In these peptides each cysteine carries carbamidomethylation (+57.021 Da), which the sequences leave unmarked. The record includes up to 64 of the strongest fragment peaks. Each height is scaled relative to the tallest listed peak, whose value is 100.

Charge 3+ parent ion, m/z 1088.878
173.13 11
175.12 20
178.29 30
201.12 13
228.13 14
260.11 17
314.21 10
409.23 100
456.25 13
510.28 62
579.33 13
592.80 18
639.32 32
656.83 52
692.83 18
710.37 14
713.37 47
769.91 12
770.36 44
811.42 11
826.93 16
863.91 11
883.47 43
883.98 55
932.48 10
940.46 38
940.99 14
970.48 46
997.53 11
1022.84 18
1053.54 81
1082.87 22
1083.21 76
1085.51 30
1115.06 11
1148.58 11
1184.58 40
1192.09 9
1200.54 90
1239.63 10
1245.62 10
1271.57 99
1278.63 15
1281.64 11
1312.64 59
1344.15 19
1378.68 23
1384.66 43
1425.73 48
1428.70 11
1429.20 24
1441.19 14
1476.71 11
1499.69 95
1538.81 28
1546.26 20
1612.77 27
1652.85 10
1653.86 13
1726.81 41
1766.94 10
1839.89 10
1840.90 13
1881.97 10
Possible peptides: {"SLIAGHMTEIMQLLNLDLADDSLMETPHR": 0.99}
Modifications: none
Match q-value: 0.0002
Protein: GTP cyclohydrolase 1 (folE, P0A6T7)
Protein's organism: Escherichia coli
Observed mass: 3263.612 Da
Order not shown by the fragments: S1-L2, A4-H6, S22-L23, P27-H28
Labelled peaks: y1+ at 175.12; y3+ at 409.23; y4+ at 510.28; y5+ at 639.32; y6+ at 770.36; y8+ at 970.48; y9+ at 1085.51; y10+ at 1200.54; y11+ at 1271.57; y12+ at 1384.66; y12++ at 692.83; y13+ at 1499.69; y14+ at 1612.77; y15+ at 1726.81; y15++ at 863.91; y16+ at 1839.89; b2+ at 201.12; b3+ at 314.21; b6+ at 579.33; b7+ at 710.37; b8+ at 811.42; b9+ at 940.46; b10+ at 1053.54; b11+ at 1184.58; b11++ at 592.80; b12+ at 1312.64; b12++ at 656.83; b13+ at 1425.73; b13++ at 713.37; b14+ at 1538.81; b14++ at 769.91; b15+ at 1652.85; b15++ at 826.93; b16++ at 883.47; b17++ at 940.99; b18++ at 997.53; b26++ at 1428.70; b17-NH3++ at 932.48; b23-NH3++ at 1239.63; a2+ at 173.13; precursor-H2O+++ at 1082.87; precursor-NH3+++ at 1083.21; internal LN at 228.13; internal MQ at 260.11; internal LNLD at 456.25; b16++ isotope at 883.98; b26++ isotope at 1429.20; b15+ isotope at 1653.86; y16+ isotope at 1840.90

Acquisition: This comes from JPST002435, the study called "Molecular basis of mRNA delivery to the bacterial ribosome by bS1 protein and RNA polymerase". The material is from Escherichia coli. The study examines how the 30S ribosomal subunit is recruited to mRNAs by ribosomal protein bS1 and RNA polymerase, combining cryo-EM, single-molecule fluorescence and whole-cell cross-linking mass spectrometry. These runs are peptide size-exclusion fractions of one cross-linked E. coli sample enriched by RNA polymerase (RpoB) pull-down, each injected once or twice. Sample details: fraction: peptide SEC fraction 6. Protease used: trypsin. Spectra were acquired by HCD fragmentation; the instrument was Orbitrap Fusion Lumos.